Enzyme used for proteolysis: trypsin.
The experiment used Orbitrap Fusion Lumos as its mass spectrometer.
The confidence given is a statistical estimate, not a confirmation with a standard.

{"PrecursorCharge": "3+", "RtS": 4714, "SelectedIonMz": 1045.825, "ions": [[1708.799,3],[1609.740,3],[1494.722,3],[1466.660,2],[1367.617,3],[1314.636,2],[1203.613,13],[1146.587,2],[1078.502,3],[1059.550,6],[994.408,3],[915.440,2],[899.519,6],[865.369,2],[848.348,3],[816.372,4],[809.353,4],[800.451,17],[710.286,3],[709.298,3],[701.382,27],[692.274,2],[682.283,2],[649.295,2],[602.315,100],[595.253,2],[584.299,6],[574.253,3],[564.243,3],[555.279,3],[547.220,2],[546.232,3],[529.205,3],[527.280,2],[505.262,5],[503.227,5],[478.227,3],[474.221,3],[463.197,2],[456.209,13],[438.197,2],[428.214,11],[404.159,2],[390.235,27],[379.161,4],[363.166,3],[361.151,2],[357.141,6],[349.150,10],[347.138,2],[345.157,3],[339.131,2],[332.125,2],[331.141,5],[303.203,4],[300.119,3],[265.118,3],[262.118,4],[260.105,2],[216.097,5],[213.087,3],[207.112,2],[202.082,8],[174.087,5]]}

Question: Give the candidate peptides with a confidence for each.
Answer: NSFNTYVIESEKNDYQGSC[+57.0215]VVVPDSGVK
Conf.: near certain
Runners-up: none found

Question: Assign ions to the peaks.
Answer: a2 (174.09) | b2 (202.08) | internal PD (213.09) | internal NT (216.10) | internal C[+57.0215]V (260.11) | internal FN (262.12) | internal TY (265.12) | internal PDS (300.12) | y3 (303.20) | b3-H2O (331.14) | b3-NH3 (332.13) | internal FNT-H2O (345.16) | internal SC[+57.0215]V (347.14) | b3 (349.15) | internal PDSG (357.14) | internal NTY-H2O (361.15) | internal FNT (363.17) | internal NTY (379.16) | y4 (390.24) | internal GSC[+57.0215]V (404.16) | internal PDSGV (456.21) | b4 (463.20) | internal ESEK (474.22) | internal NTYV (478.23) | y5 (505.26) | b5-H2O (546.23) | b5 (564.24) | y6-H2O (584.30) | y6 (602.32) | y7 (701.38) | b6-H2O (709.30) | y8 (800.45) | b7-NH3 (809.35) | y9 (899.52) | y10 (1059.55) | y11 (1146.59) | y12 (1203.61) | y13-NH3 (1314.64) | y14 (1494.72) | y15 (1609.74)

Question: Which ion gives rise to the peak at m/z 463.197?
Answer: Assignment for m/z 463.197: b4, i.e. the first 4 residues (NSFN), charge 1+.

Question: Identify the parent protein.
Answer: PLAT domain-containing protein (g.19233, A0A1B6GEY0, Cuerna arida), residues 604 to 631.

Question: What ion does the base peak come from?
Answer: Ion y6 is the peak at m/z 602.315: the last 6 residues (PDSGVK), charge 1+.

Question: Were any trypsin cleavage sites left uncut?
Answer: 1 altogether: after K12.